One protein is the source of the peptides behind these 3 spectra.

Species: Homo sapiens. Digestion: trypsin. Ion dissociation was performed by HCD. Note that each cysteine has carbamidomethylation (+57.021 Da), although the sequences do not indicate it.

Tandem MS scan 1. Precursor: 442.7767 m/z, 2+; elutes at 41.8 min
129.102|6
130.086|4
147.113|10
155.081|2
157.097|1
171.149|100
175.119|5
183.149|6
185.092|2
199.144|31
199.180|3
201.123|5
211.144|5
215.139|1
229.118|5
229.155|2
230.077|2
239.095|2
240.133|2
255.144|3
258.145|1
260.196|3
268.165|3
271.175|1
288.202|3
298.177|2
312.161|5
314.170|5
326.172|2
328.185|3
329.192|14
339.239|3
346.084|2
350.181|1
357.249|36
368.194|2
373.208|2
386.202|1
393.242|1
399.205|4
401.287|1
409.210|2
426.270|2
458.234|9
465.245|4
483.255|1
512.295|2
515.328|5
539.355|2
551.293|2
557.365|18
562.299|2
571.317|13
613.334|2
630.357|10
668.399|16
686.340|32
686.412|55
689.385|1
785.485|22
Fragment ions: {"147.11": "y1", "260.20": "y2", "357.25": "y3", "557.37": "y5", "686.41": "y6", "393.24": "y7^2+", "199.14": "b2", "328.19": "b3", "129.10": "y1-H2O", "130.09": "y1-NH3", "339.24": "y3-H2O", "426.27": "y4-H2O", "539.36": "y5-H2O", "668.40": "y6-H2O", "171.15": "a2", "157.10": "internal SP-CO", "183.15": "internal PL-CO", "185.09": "internal SP", "201.12": "internal LS", "211.14": "internal PL", "229.12": "internal VE", "298.18": "internal LSP"}
Peptide call: VVELSPLK, probability 0.99

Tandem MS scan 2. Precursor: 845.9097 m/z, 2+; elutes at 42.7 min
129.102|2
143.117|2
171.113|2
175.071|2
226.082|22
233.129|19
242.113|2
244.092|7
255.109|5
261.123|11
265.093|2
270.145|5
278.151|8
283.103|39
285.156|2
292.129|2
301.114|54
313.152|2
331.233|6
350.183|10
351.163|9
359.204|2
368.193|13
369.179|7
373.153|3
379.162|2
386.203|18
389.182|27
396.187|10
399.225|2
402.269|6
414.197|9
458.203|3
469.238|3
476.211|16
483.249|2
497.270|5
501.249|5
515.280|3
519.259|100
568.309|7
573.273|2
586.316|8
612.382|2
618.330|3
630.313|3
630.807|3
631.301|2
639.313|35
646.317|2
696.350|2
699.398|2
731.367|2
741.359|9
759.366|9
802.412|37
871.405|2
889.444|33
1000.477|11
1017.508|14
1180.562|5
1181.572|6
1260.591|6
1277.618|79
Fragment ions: {"278.15": "y2", "519.26": "y5", "618.33": "y6", "802.41": "y8", "889.44": "y9", "1017.51": "y10", "1180.56": "y11", "1277.62": "y12", "639.31": "y12^2+", "244.09": "b2", "301.11": "b3", "414.20": "b4", "129.10": "y1-H2O", "501.25": "y5-H2O", "1000.48": "y10-NH3", "1260.59": "y12-NH3", "630.31": "y12-H2O^2+", "226.08": "b2-H2O", "283.10": "b3-H2O", "396.19": "b4-H2O", "386.20": "a4", "143.12": "internal GL-CO", "171.11": "internal GL", "233.13": "internal PY-CO", "242.11": "internal PGS", "261.12": "internal PY", "285.16": "internal NGL", "292.13": "internal YQ", "313.15": "internal QSP", "373.15": "internal PGSM", "379.16": "internal YQS", "389.18": "internal PYQ", "476.21": "internal PYQS", "1181.57": "y11 isotope"}
Peptide call: ENGLPYQSPSVPGSMK, probability 0.99

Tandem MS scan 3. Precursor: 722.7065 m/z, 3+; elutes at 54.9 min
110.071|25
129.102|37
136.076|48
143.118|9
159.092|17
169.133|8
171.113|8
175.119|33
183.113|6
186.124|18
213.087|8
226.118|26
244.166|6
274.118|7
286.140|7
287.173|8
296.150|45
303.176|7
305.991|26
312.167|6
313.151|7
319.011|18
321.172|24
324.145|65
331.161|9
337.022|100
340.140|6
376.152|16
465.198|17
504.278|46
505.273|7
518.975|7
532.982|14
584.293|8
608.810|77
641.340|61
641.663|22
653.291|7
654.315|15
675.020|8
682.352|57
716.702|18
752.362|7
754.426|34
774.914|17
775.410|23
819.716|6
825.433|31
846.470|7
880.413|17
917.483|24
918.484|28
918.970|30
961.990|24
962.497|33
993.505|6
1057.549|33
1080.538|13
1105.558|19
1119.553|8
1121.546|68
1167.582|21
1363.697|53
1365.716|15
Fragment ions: {"175.12": "y1", "504.28": "y4", "641.34": "y5", "321.17": "y5^2+", "754.43": "y6", "917.48": "y7", "1080.54": "y8", "1167.58": "y9", "584.29": "y9^2+", "1363.70": "y11", "682.35": "y11^2+", "774.91": "y13^2+", "825.43": "y14^2+", "918.48": "y15^2+", "961.99": "y16^2+", "641.66": "y16^3+", "331.16": "b4", "312.17": "y5-H2O^2+", "226.12": "b3-H2O", "313.15": "b4-H2O", "716.70": "precursor-H2O^3+", "186.12": "internal GK", "274.12": "internal SW", "287.17": "internal TGK", "110.07": "imm. H", "136.08": "imm. Y", "159.09": "imm. W", "775.41": "y13^2+ isotope", "962.50": "y16^2+ isotope"}
Peptide call: GSVSWTGKPVSYYLHTIDR, probability 0.99

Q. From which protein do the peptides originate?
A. Histone-lysine N-methyltransferase, H3 lysine-79 specific (DOT1L, Q8TEK3).